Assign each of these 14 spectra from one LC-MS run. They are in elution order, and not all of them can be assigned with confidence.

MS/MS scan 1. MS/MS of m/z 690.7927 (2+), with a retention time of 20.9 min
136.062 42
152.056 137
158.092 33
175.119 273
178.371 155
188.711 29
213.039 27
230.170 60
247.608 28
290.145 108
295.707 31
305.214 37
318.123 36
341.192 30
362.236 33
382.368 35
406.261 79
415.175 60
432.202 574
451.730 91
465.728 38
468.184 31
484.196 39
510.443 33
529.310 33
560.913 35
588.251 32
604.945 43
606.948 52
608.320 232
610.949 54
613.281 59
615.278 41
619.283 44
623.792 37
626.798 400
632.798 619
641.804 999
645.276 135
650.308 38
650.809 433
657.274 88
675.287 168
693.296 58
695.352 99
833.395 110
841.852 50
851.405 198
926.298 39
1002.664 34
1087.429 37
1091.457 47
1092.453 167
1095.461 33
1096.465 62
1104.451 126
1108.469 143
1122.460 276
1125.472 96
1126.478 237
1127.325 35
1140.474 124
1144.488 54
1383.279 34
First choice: [+304.2071]-TSDSSS[+79.9663]PC[+57.0215]R, probable, 85%; or [+304.2071]-TSDSS[+79.9663]SPC[+57.0215]R, unlikely, 10%
These differ only in where the modification sits.
PTMs: a TMTpro tag on the N-terminus, phosphorylation on S6 and carbamidomethylation on C8
Elemental formula: C44[13C]7H87N14[15N]2O24PS
Intensity explained: 37%
Precursor neutral mass: 1379.571 Da
Residues the ladder does not order: S2-D3, S5-S6, P7-C8
Explained peaks under the best match:
158.092	y1-NH3
175.119	y1
305.214	whole tag
318.123	y2-NH3
406.261	b1
415.175	y3-NH3
432.202	y3
588.251	y5-H3PO4
608.320	b3
641.804	p-H3PO4(2+)
675.287	y6-H3PO4
695.352	b4
851.405	b6-H3PO4

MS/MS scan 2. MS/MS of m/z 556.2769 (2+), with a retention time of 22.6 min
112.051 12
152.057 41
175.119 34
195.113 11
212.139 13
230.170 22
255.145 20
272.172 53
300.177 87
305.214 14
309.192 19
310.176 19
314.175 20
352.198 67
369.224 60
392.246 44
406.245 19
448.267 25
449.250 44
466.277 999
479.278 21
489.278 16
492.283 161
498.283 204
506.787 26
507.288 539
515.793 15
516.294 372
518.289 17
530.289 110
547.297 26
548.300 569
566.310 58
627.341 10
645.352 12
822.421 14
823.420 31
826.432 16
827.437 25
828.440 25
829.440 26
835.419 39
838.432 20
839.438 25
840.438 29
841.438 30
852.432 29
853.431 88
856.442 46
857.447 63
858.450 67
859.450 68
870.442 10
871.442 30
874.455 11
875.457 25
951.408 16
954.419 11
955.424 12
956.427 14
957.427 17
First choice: [+304.2071]-SSS[+79.9663]PPPR, confident, 99%
PTMs: a TMTpro tag on the N-terminus and phosphorylation on S3
Elemental formula: C38[13C]7H76N11[15N]2O17P
Intensity explained: 55%
Precursor neutral mass: 1110.539 Da
Residues the ladder does not order: none
Explained peaks:
175.119	y1
195.113	PP internal
255.145	y2-NH3
272.172	y2
305.214	whole tag
352.198	y3-NH3
369.224	y3
392.246	b1
448.267	y4-H2O
449.250	y4-NH3
466.277	y4
479.278	b2
507.288	p-H3PO4(2+)
548.300	b3-H3PO4
645.352	b4-H3PO4

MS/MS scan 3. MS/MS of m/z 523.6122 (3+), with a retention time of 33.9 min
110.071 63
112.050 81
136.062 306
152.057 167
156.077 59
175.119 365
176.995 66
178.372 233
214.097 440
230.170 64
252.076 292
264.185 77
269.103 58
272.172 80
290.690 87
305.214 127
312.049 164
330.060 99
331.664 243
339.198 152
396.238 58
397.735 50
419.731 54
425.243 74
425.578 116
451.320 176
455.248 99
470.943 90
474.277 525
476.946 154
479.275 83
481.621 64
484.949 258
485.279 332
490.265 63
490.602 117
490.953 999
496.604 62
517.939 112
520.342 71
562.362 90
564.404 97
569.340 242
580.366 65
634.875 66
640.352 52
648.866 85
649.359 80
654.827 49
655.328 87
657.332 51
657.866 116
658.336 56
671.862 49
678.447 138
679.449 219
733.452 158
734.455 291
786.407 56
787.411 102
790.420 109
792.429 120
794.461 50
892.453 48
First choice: [+304.2071]-TRDRS[+79.9663]PSPLR, probable, 85%; or something unlisted, unlikely, 15%
PTMs: a TMTpro tag on the N-terminus and phosphorylation on S5
Elemental formula: C56[13C]7H111N20[15N]2O22P
Intensity explained: 26%
Precursor neutral mass: 1567.815 Da
Residues the ladder does not order: T1-R2, R4-S5, P6-L9
Explained peaks:
175.119	y1
305.214	whole tag
339.198	b3(2+)
397.735	y7-H3PO4(2+)
455.248	y8-H3PO4(2+)
490.953	p-H3PO4(3+)
517.939	p-NH3(3+)
562.362	b2
569.340	y5
648.866	b9-H3PO4(2+)
794.461	y7-H3PO4

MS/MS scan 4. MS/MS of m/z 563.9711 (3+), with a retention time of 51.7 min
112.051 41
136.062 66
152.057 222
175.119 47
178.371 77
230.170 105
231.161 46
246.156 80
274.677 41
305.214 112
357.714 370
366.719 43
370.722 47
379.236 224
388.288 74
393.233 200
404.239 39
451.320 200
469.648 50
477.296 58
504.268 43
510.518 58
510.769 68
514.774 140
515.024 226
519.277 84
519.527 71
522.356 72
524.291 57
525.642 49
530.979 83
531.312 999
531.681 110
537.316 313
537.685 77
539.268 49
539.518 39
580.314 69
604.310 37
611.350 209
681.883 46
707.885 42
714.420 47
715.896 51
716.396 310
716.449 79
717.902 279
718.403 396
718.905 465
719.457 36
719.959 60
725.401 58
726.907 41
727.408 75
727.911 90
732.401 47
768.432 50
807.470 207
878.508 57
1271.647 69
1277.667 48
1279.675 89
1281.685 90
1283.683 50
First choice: [+304.2071]-RSPS[+79.9663]APVC[+57.0215]K[+304.2071], confident, 98%
PTMs: a TMTpro tag on the N-terminus, phosphorylation on S4, carbamidomethylation on C8 and a TMTpro tag on K9
Elemental formula: C57[13C]14H123N16[15N]4O22PS
Intensity explained: 33%
Precursor neutral mass: 1688.891 Da
Residues the ladder does not order: P3-S4, P6-V7
Explained peaks:
231.161	b1(2+)
274.677	b2(2+)
305.214	whole tag
357.714	b4-H3PO4(2+)
393.233	b5-H3PO4(2+)
404.239	y4(2+)
451.320	y1
531.312	p-H3PO4(3+)
611.350	y2
714.420	b4-H3PO4
807.470	y4
878.508	y5

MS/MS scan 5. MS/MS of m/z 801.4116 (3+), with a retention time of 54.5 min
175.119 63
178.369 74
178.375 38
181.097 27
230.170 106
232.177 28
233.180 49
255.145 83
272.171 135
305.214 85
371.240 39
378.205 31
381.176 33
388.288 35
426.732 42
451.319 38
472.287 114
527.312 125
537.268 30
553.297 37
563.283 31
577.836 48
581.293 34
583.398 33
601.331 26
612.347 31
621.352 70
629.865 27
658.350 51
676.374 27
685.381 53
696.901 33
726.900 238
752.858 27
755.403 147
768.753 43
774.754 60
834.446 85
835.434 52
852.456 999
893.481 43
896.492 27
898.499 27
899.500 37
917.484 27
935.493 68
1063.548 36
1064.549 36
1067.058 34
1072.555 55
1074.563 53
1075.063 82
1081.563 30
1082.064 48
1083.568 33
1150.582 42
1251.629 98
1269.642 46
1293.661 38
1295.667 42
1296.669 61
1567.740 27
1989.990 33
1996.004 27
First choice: [+304.2071]-K[+304.2071]SNDTSQT[+79.9663]PPGETVPR, likely, 70%; or [+304.2071]-K[+304.2071]SNDTS[+79.9663]QTPPGETVPR, unlikely, 30%
These differ only in where the modification sits.
Precursor neutral mass: 2401.213 Da
Explained peaks under the best match:
175.119	y1
255.145	y2-NH3
272.171	y2
305.214	whole tag
371.240	y3
378.205	y7(2+)
381.176	PPGE internal
426.732	y8(2+)
472.287	y4
527.312	b4(2+)
577.836	b5(2+)
581.293	PPGETV internal
601.331	y5
612.347	b6-H2O(2+)
621.352	b6(2+)
658.350	y6
676.374	b7-H2O(2+)
685.381	b7(2+)
726.900	b8-H3PO4(2+)
755.403	y7
768.753	p-H3PO4(3+)
834.446	y8-H2O
835.434	y8-NH3
852.456	y8
935.493	y9-H3PO4
1063.548	y10-H3PO4
1064.549	y10-H3PO4+i
1150.582	y11-H3PO4
1251.629	y12-H3PO4
1567.740	y15-H3PO4

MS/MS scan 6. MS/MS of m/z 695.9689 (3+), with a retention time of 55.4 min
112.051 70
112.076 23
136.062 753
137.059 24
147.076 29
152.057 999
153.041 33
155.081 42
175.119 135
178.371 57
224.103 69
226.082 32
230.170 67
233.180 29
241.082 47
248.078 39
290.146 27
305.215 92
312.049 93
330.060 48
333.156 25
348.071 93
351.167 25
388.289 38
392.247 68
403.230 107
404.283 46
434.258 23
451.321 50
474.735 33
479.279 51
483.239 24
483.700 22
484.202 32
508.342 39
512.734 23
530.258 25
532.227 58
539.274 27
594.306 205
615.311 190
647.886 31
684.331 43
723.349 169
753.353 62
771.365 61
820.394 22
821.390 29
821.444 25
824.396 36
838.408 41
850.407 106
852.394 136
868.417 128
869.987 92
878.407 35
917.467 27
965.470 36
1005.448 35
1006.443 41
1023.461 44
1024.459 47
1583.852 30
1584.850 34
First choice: [+304.2071]-SSDEENGPPSS[+79.9663]PDLDR, probable, 95%
PTMs: a TMTpro tag on the N-terminus and phosphorylation on S11
Elemental formula: C75[13C]7H130N21[15N]2O38P
Intensity explained: 34%
Precursor neutral mass: 2084.885 Da
Residues the ladder does not order: N6-G7, P9-S11, P12-D13
Explained peaks:
175.119	y1
290.146	y2
305.215	whole tag
392.247	b1
403.230	y3
479.279	b2
483.239	y9-H3PO4(2+)
483.700	y8(2+)
532.227	y9(2+)
594.306	b3
615.311	y5
684.331	y6-H3PO4
723.349	b4
771.365	y7-H3PO4
824.396	a5
852.394	b5
868.417	y8-H3PO4
965.470	y9-H3PO4
1005.448	b7-H2O
1006.443	b7-H2O+i
1023.461	b7
1024.459	b7+i

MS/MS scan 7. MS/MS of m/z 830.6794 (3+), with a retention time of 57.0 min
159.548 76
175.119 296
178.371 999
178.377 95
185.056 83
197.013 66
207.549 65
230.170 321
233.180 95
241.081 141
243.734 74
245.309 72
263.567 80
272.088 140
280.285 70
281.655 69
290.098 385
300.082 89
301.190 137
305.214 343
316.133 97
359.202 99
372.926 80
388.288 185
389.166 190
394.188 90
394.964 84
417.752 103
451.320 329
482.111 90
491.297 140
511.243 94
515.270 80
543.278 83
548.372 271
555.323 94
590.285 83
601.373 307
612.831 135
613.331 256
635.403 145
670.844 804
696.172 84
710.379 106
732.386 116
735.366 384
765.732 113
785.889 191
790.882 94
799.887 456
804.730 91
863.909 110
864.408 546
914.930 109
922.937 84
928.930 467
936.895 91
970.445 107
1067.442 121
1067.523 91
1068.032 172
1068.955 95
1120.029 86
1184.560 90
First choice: [+304.2071]-K[+304.2071]EDEDDEEEEM[+15.9949]VS[+79.9663]DS, probable, 95%
PTMs: a TMTpro tag on the N-terminus, a TMTpro tag on K1, oxidation on M11 and phosphorylation on S13
Elemental formula: C84[13C]14H155N18[15N]4O48PS
Intensity explained: 36%
Precursor neutral mass: 2489.016 Da
Residues the ladder does not order: K1-D3, E4-D5, M11-S15
Explained peaks:
290.098	y3-H3PO4
305.214	whole tag
389.166	y4-H3PO4
491.297	b3(2+)
613.331	b5(2+)
670.844	b6(2+)
735.366	b7(2+)
790.882	b8-H2O(2+)
799.887	b8(2+)
864.408	b9(2+)
928.930	b10(2+)

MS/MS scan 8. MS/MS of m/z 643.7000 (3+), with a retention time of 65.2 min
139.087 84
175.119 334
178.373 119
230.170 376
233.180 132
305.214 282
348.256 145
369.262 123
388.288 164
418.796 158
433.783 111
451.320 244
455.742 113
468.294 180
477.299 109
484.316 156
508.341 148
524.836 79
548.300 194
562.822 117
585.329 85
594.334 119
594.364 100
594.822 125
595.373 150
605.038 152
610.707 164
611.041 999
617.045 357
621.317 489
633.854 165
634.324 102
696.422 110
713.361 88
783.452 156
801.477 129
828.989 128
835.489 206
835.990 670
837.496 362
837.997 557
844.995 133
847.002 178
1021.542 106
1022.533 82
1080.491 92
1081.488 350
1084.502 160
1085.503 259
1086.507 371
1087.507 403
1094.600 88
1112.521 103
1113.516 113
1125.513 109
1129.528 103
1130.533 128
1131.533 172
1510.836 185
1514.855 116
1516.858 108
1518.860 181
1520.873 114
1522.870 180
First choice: [+304.2071]-K[+304.2071]ES[+79.9663]LSTSGK[+304.2071], confident, 99%
PTMs: a TMTpro tag on the N-terminus, a TMTpro tag on K1, phosphorylation on S3 and a TMTpro tag on K9
Elemental formula: C62[13C]21H145N14[15N]6O28P
Intensity explained: 21%
Precursor neutral mass: 1928.078 Da
Residues the ladder does not order: S3-L4
Explained peaks:
305.214	whole tag
369.262	b1(2+)
433.783	b2(2+)
451.320	y1
468.294	b3-H3PO4(2+)
508.341	y2
524.836	b4-H3PO4(2+)
595.373	y3
611.041	p-H3PO4(3+)
696.422	y4
783.452	y5
1094.600	y8-H3PO4

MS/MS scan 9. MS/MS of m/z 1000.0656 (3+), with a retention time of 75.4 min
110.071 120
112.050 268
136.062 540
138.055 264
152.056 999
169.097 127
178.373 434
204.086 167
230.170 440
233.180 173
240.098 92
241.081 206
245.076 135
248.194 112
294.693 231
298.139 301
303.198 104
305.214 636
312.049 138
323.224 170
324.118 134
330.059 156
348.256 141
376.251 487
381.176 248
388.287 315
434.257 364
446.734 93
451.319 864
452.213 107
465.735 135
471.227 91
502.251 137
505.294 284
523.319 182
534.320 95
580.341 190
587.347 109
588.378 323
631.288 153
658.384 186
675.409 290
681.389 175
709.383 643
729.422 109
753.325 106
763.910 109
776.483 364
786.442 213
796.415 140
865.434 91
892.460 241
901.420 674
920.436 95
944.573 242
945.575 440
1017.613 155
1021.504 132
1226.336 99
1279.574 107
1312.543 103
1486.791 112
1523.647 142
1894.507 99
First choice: [+304.2071]-AFGESS[+79.9663]TES[+79.9663]DEDEEEGC[+57.0215]SHK[+304.2071], possible, 50%; or [+304.2071]-AFGESS[+79.9663]T[+79.9663]ESDEDEEEGC[+57.0215]SHK[+304.2071], unlikely, 30%; or [+304.2071]-AFGESST[+79.9663]ES[+79.9663]DEDEEEGC[+57.0215]SHK[+304.2071], unlikely, 15%
These differ only in where the modification sits.
Precursor neutral mass: 2997.175 Da
Explained peaks under the best match:
110.071	H immonium
294.693	y2(2+)
305.214	whole tag
348.256	a1
376.251	b1
446.734	y5(2+)
451.319	y1
502.251	y6-H2O(2+)
523.319	b2
580.341	b3
588.378	y2
631.288	y8-H2O(2+)
658.384	y3-NH3
675.409	y3
681.389	a4
709.383	b4
753.325	y10-H2O(2+)
796.415	b5
865.434	b6-H3PO4
892.460	y5
1021.504	y6
1523.647	y10

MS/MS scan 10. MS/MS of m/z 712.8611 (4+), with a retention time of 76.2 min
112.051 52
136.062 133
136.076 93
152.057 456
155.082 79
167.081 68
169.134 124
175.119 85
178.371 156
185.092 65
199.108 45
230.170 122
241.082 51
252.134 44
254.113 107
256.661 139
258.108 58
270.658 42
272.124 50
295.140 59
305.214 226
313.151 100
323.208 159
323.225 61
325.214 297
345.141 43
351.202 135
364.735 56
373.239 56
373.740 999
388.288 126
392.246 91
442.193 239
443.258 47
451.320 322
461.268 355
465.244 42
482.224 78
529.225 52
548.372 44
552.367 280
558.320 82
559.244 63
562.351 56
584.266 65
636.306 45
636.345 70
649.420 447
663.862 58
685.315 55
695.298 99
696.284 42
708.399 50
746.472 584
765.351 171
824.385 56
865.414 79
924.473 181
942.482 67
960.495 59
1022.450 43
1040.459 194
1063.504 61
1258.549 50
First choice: [+304.2071]-SS[+79.9663]PPATDPGPVPSSPSQEPPTK[+304.2071], probable, 90%
PTMs: a TMTpro tag on the N-terminus, phosphorylation on S2 and a TMTpro tag on K22
Elemental formula: C109[13C]14H197N26[15N]4O44P
Intensity explained: 63%
Precursor neutral mass: 2847.415 Da
Residues the ladder does not order: P3-A5, T6-D7, P8-E18
Explained peaks:
155.082	PG internal
167.081	PS-H2O internal
185.092	PS internal
199.108	PT internal
252.134	PGP internal
254.113	PSS-H2O internal
258.108	QE internal
272.124	PSS internal
295.140	PSQ-H2O internal
305.214	whole tag
313.151	PSQ internal
325.214	y3(2+)
345.141	SQE internal
351.202	PGPV internal
364.735	y4-H2O(2+)
373.740	y4(2+)
392.246	b1
442.193	PSQE internal
451.320	y1
461.268	b2-H3PO4
482.224	PPATD internal
552.367	y2
558.320	b3-H3PO4
559.244	b2
584.266	PSSPSQ internal
649.420	y3
746.472	y4
824.385	b5
942.482	b7-H3PO4
1022.450	b7-H2O
1040.459	b7
Another precursor seems to contribute: [+304.2071]-C[+57.0215]NGEIDNYNDAYQVR (3+, m/z 712.33): y1 175.119, b3 636.306, y5 636.345, b4 765.351, y7 865.414

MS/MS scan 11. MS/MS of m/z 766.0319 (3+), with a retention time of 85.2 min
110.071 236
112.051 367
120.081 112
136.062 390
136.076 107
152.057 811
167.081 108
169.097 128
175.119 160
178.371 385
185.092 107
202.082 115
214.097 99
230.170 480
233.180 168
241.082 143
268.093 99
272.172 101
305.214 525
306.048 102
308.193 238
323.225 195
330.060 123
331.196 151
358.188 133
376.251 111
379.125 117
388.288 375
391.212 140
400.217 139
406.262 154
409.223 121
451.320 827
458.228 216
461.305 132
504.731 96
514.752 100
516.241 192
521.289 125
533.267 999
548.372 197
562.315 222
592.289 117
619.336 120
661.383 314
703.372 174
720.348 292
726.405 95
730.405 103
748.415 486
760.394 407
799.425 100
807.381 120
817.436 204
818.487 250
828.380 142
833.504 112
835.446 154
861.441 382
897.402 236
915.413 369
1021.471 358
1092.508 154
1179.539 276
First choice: [+304.2071]-TS[+79.9663]SVSSLASAC[+57.0215]TGGIPSSSR, possible, 50%; or [+304.2071]-TSS[+79.9663]VSSLASAC[+57.0215]TGGIPSSSR, possible, 45%
These differ only in where the modification sits.
Precursor neutral mass: 2295.074 Da
Explained peaks under the best match:
175.119	y1
305.214	whole tag
406.262	b1
516.241	y5-NH3
533.267	y5
562.315	b3-H3PO4
661.383	b4-H3PO4
703.372	y7
748.415	b5-H3PO4
760.394	y8
828.380	b5-H2O
835.446	b6-H3PO4
861.441	y9
915.413	b6-H2O
1021.471	y10
1092.508	y11
1179.539	y12

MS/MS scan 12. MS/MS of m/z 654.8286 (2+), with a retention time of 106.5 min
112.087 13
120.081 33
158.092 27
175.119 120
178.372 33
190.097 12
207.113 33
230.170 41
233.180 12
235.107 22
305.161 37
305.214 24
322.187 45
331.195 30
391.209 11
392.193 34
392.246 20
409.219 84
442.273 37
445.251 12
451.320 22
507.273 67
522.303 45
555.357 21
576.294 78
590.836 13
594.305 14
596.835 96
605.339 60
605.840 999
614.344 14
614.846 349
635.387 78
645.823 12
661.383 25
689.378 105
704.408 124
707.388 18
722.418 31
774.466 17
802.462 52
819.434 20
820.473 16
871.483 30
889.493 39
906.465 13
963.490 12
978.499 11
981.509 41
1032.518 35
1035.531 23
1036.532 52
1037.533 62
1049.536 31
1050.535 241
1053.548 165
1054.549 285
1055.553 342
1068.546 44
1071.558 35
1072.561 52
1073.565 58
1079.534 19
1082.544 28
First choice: [+304.2071]-SDS[+79.9663]LLSFR, confident, 99%
PTMs: a TMTpro tag on the N-terminus and phosphorylation on S3
Elemental formula: C48[13C]7H91N12[15N]2O20P
Intensity explained: 46%
Precursor neutral mass: 1307.643 Da
Residues the ladder does not order: none
Explained peaks:
112.087	R-NH3 immonium
120.081	F immonium
158.092	y1-NH3
175.119	y1
207.113	SF-CO internal
235.107	SF internal
305.161	y2-NH3
305.214	whole tag
322.187	y2
391.209	y3-H2O
392.193	y3-NH3
392.246	b1
409.219	y3
507.273	b2
522.303	y4
576.294	b3-H3PO4
605.840	p-H3PO4(2+)
635.387	y5
645.823	p-H2O(2+)
689.378	b4-H3PO4
704.408	y6-H3PO4
802.462	b5-H3PO4
819.434	y7-H3PO4
889.493	b6-H3PO4

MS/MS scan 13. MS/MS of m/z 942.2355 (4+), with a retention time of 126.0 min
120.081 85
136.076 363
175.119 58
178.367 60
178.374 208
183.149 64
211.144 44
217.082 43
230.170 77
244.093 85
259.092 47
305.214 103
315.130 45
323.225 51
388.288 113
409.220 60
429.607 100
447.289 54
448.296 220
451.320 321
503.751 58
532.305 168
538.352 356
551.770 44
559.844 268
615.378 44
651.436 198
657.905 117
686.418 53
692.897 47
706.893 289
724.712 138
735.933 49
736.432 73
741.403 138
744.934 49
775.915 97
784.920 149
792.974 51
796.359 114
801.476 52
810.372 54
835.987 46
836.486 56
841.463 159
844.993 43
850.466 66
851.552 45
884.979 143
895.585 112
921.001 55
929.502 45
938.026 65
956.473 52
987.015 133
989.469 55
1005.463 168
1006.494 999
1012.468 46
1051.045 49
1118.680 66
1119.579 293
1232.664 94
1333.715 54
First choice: [+304.2071]-SK[+304.2071]APGS[+79.9663]PVSSLSADQASSSTLLPLNSGEFSR, confident, 99%
PTMs: a TMTpro tag on the N-terminus, a TMTpro tag on K2 and phosphorylation on S6
Elemental formula: C146[13C]14H264N39[15N]4O58P
Intensity explained: 57%
Precursor neutral mass: 3764.913 Da
Residues the ladder does not order: S1-A3, P4-V8, S9-L11, S12-A13, A16-S19, P23-L24, N25-E28, F29-S30
Explained peaks:
120.081	F immonium
175.119	y1
183.149	LP-CO internal
211.144	LP internal
244.093	DQ internal
305.214	whole tag
315.130	ADQ internal
409.220	y3
448.296	b3(2+)
503.751	y9(2+)
559.844	b6-H3PO4(2+)
657.905	b8-H3PO4(2+)
706.893	b8(2+)
741.403	b9-H2O(2+)
744.934	b10-H3PO4(2+)
784.920	b10-H2O(2+)
796.359	y7
801.476	b11-H3PO4(2+)
841.463	b11-H2O(2+)
844.993	b12-H3PO4(2+)
850.466	b11(2+)
884.979	b12-H2O(2+)
895.585	b3
929.502	b13(2+)
938.026	b14-H3PO4(2+)
987.015	b14(2+)
989.469	y9-NH3
1006.494	y9
1051.045	b15(2+)
1118.680	b6-H3PO4
1119.579	y10
1232.664	y11
1333.715	y12

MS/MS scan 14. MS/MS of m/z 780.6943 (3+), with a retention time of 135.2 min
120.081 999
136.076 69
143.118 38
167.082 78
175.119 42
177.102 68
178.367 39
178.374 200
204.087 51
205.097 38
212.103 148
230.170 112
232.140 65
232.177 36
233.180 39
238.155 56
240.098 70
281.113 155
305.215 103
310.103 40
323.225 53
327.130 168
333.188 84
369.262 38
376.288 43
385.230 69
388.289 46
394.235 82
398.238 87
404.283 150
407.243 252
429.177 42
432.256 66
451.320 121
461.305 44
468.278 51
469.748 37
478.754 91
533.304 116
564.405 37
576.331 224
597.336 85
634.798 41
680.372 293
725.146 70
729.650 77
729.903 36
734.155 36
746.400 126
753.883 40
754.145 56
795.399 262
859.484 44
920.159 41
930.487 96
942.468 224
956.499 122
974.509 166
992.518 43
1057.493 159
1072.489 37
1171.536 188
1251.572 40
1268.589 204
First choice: [+304.2071]-VGDTS[+79.9663]LDPNDFDFTVTGR, likely, 70%; or [+304.2071]-VGDT[+79.9663]SLDPNDFDFTVTGR, unlikely, 30%
These differ only in where the modification sits.
Precursor neutral mass: 2339.061 Da
Explained peaks under the best match:
120.081	F immonium
175.119	y1
212.103	PN internal
232.140	y2
305.215	whole tag
327.130	DPN internal
333.188	y3
376.288	a1
404.283	b1
432.256	y4
461.305	b2
533.304	y5
576.331	b3
634.798	y11(2+)
680.372	y6
746.400	b5-H3PO4
795.399	y7
859.484	b6-H3PO4
942.468	y8
974.509	b7-H3PO4
1057.493	y9
1072.489	b7
1171.536	y10
1251.572	y11-NH3
1268.589	y11

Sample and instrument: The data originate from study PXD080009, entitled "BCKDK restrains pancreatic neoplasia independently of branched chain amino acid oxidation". The sample material stems from Mus musculus. Recorded for this sample: material: pancreas tissue; extract: phosphopeptide enrichment (Fe-NTA). The proteins underwent trypsin digestion. The peptide ions were fragmented by HCD; the mass spectrometer was Orbitrap Fusion Lumos.